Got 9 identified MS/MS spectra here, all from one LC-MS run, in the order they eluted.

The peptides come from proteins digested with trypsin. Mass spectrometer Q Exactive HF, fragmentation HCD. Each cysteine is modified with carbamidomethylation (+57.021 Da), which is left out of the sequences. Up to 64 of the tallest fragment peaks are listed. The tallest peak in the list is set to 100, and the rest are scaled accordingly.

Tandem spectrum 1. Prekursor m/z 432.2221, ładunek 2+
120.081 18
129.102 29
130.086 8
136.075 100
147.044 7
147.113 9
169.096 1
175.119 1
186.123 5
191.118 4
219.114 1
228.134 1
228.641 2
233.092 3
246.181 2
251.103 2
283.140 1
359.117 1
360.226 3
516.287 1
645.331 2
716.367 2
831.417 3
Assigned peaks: 175.119 (y1); 516.287 (y4); 645.331 (y5); 716.367 (y6); 219.114 (b2); 191.118 (a2); 120.081 (imm. F)
Putative IDs: {"FAENVQR": "90%"}
Bond coverage: 4 of 6; Residues the ladder does not order: N4-Q6

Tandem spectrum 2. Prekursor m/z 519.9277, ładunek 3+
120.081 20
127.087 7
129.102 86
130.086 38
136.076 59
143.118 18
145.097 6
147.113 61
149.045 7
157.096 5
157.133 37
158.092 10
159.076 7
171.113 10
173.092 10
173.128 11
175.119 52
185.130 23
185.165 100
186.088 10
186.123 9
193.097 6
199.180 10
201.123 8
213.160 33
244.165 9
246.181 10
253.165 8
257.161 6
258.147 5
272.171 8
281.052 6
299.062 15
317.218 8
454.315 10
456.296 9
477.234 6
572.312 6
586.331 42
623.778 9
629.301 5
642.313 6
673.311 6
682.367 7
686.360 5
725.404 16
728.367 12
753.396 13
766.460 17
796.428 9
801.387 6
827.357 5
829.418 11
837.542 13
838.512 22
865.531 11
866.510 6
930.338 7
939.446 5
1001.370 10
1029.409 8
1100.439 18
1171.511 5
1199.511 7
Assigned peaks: 147.113 (y1); 246.181 (y2); 317.218 (y3); 623.778 (y11^2); 673.311 (y12^2); 213.160 (b2); 129.102 (y1-H2O); 130.086 (y1-NH3); 1171.511 (y10-H2O); 185.165 (a2)
Putative IDs: {"VIVGPCNDRDDAVK": "90%"}
Bond coverage: 5 of 13; Residues the ladder does not order: V1-I2, G4-D11
Another precursor seems to contribute: ALLRPTNVR (2+, m/z 520.32): 175.119 (y1); 185.130 (b2); 454.315 (b4); 586.331 (y5); 766.460 (b7); 865.531 (b8)

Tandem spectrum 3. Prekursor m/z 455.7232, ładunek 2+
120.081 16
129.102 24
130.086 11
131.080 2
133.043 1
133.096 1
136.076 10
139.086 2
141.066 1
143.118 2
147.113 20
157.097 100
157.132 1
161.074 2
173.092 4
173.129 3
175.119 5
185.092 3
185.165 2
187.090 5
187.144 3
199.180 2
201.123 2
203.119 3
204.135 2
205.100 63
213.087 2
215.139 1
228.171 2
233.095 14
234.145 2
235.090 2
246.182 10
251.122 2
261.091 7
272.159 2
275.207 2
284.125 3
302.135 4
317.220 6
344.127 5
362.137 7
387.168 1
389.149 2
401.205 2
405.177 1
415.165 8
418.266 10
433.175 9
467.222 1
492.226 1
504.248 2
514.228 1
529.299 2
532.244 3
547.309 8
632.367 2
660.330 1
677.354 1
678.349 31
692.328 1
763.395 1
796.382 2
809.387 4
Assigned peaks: 147.113 (y1); 246.182 (y2); 317.220 (y3); 418.266 (y4); 547.309 (y5); 678.349 (y6); 809.387 (y7); 233.095 (b2); 129.102 (y1-H2O); 130.086 (y1-NH3); 228.171 (y2-H2O); 201.123 (y4-NH3^2); 529.299 (y5-H2O); 205.100 (a2); 272.159 (internal TAV); 284.125 (internal ETA-H2O); 302.135 (internal ETA); 344.127 (internal MET-H2O); 362.137 (internal MET); 401.205 (internal ETAV); 433.175 (internal META)
Putative IDs: {"TMMETAVK": "99%"}
Bond coverage: 7 of 7; Residues the ladder does not order: none

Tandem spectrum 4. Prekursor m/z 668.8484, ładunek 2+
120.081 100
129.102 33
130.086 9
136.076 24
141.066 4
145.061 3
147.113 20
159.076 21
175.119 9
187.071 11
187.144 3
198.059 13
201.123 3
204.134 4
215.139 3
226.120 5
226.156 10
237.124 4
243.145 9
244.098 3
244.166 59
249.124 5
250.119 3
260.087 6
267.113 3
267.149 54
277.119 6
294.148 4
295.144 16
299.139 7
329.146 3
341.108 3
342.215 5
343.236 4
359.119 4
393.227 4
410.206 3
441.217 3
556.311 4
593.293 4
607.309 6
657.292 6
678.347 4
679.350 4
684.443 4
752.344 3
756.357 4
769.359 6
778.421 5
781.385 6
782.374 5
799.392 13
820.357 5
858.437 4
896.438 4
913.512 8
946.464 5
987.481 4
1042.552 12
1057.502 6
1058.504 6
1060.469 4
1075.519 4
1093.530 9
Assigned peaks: 147.113 (y1); 244.166 (y2); 343.236 (y3); 684.443 (y6); 913.512 (y8); 1042.552 (y9); 295.144 (b2); 1093.530 (b9); 129.102 (y1-H2O); 130.086 (y1-NH3); 226.156 (y2-H2O); 1075.519 (b9-H2O); 267.149 (a2); 243.145 (internal NK); 249.124 (internal FE-CO); 277.119 (internal FE); 329.146 (internal NDV); 341.108 (internal END-H2O); 342.215 (internal VNK); 359.119 (internal END); 120.081 (imm. F)
Putative IDs: {"FFENDVNKVPK": "99%"}
Bond coverage: 6 of 10; Residues the ladder does not order: N4-D5, V6-K8

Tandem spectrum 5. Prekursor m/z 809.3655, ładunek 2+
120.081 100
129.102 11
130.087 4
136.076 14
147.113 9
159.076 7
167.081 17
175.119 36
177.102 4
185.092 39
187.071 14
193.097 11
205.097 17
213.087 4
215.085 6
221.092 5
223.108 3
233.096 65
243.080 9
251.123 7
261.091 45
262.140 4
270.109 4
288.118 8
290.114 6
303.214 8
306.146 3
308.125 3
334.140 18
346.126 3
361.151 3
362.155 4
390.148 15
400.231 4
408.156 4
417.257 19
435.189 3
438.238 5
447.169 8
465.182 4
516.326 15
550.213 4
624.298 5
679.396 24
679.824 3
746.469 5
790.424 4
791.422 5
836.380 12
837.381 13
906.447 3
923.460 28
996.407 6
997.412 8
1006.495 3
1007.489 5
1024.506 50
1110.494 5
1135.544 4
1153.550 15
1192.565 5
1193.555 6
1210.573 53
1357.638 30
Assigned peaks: 175.119 (y1); 303.214 (y2); 417.257 (y3); 516.326 (y4); 679.396 (y5); 923.460 (y7); 1024.506 (y8); 1153.550 (y9); 1210.573 (y10); 1357.638 (y11); 261.091 (b2); 408.156 (b3); 465.182 (b4); 400.231 (y3-NH3); 790.424 (y6-H2O); 1006.495 (y8-H2O); 1007.489 (y8-NH3); 1135.544 (y9-H2O); 1192.565 (y10-H2O); 1193.555 (y10-NH3); 243.080 (b2-H2O); 390.148 (b3-H2O); 447.169 (b4-H2O); 233.096 (a2); 159.076 (internal GE-CO); 177.102 (internal FG-CO); 187.071 (internal GE); 205.097 (internal FG); 270.109 (internal GET-H2O); 288.118 (internal GET); 334.140 (internal FGE); 346.126 (internal ETD); 435.189 (internal FGET); 120.081 (imm. F); 136.076 (imm. Y)
Putative IDs: {"EMFGETDEYVNKR": "99%"}
Bond coverage: 10 of 12; Residues the ladder does not order: E1-M2, D7-E8

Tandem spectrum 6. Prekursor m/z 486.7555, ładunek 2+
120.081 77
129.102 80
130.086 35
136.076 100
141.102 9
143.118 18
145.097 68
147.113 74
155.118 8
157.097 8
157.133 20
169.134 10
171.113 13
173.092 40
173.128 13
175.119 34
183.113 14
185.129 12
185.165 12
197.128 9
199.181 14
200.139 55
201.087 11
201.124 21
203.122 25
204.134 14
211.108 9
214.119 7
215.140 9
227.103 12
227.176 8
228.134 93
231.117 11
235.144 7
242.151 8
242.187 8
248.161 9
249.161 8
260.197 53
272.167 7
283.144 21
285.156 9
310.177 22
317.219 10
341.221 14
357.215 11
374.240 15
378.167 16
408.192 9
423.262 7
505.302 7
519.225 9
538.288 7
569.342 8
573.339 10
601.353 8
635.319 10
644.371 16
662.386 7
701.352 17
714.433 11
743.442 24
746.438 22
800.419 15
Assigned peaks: 147.113 (y1); 310.177 (y2); 423.262 (y3); 538.288 (y4); 701.352 (y5); 800.419 (y6); 173.092 (b2); 129.102 (y1-H2O); 130.086 (y1-NH3); 145.097 (a2); 378.167 (internal VYD); 136.076 (imm. Y)
Putative IDs: {"TAVYDIYK": "99%"}
Bond coverage: 6 of 7; Residues the ladder does not order: T1-A2

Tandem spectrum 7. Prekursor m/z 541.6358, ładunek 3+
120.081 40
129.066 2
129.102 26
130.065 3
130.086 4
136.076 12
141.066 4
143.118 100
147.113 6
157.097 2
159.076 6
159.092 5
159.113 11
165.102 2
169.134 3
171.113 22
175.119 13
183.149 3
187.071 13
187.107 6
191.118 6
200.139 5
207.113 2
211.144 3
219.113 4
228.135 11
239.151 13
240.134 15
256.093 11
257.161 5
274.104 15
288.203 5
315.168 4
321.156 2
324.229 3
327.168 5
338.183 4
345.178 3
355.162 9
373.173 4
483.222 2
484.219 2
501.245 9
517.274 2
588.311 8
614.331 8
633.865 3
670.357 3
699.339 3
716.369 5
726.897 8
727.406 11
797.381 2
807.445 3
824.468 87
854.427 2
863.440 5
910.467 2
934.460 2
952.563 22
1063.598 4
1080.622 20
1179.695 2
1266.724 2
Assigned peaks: 175.119 (y1); 338.183 (y2); 501.245 (y3); 614.331 (y4); 824.468 (y6); 952.563 (y7); 1080.622 (y8); 1179.695 (y9); 1266.724 (y10); 633.865 (y10^2); 726.897 (y12^2); 171.113 (b2); 228.135 (b3); 321.156 (y2-NH3); 484.219 (y3-NH3); 807.445 (y6-NH3); 1063.598 (y8-NH3); 143.118 (a2); 200.139 (a3); 129.102 (internal VG-CO); 157.097 (internal VG); 159.076 (internal GE-CO); 159.113 (internal SV-CO); 183.149 (internal PL-CO); 187.071 (internal GE); 187.107 (internal SV); 211.144 (internal PL); 256.093 (internal GES-H2O); 257.161 (internal QK); 274.104 (internal GES); 315.168 (internal SVQ); 324.229 (internal PLL); 373.173 (internal VGES); 136.076 (imm. Y)
Putative IDs: {"AVGESVQKPLLYYR": "99%"}
Bond coverage: 11 of 13; Residues the ladder does not order: A1-V2, P9-L10
Another precursor seems to contribute: FAFQAEVNR (2+, m/z 541.28): 219.113 (b2); 517.274 (y4); 588.311 (y5); 716.369 (y6); 863.440 (y7)

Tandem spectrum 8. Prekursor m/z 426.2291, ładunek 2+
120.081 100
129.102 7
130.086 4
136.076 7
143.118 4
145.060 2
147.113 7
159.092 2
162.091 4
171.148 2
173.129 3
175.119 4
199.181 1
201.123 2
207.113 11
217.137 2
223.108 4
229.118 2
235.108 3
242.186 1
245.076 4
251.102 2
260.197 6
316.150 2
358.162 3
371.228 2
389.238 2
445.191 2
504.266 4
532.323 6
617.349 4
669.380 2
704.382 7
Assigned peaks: 147.113 (y1); 260.197 (y2); 389.238 (y3); 504.266 (y4); 617.349 (y5); 704.382 (y6); 235.108 (b2); 129.102 (y1-H2O); 130.086 (y1-NH3); 242.186 (y2-H2O); 371.228 (y3-H2O); 207.113 (a2); 173.129 (internal SI-CO); 201.123 (internal SI); 229.118 (internal ID); 245.076 (internal DE); 316.150 (internal SID); 358.162 (internal IDE); 445.191 (internal SIDE); 120.081 (imm. F)
Putative IDs: {"FSIDELK": "99%"}
Bond coverage: 6 of 6; Residues the ladder does not order: none

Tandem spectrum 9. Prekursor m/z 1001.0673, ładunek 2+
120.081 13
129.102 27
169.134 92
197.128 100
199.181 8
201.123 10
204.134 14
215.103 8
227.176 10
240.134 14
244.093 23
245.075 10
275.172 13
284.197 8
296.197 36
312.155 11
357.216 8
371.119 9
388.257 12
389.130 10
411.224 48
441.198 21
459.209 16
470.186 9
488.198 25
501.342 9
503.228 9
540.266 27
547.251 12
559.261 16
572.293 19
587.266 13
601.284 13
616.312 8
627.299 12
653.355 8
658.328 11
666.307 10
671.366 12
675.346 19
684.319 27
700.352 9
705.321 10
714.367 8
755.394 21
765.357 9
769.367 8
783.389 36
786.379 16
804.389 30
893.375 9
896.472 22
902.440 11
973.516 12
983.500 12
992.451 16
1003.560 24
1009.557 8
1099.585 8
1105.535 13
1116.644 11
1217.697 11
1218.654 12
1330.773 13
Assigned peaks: 204.134 (y2); 275.172 (y3); 388.257 (y4); 501.342 (y5); 1003.560 (y10); 1116.644 (y11); 1217.697 (y12); 1330.773 (y13); 459.209 (b4); 572.293 (b5); 671.366 (b6); 129.102 (y1-H2O); 312.155 (b3-H2O); 441.198 (b4-H2O); 653.355 (b6-H2O); 201.123 (a2)
Putative IDs: {"DLTELVLTLGSQMVILAGK": "99%"}
Bond coverage: 10 of 18; Residues the ladder does not order: D1-E4, G10-V14, G18-K19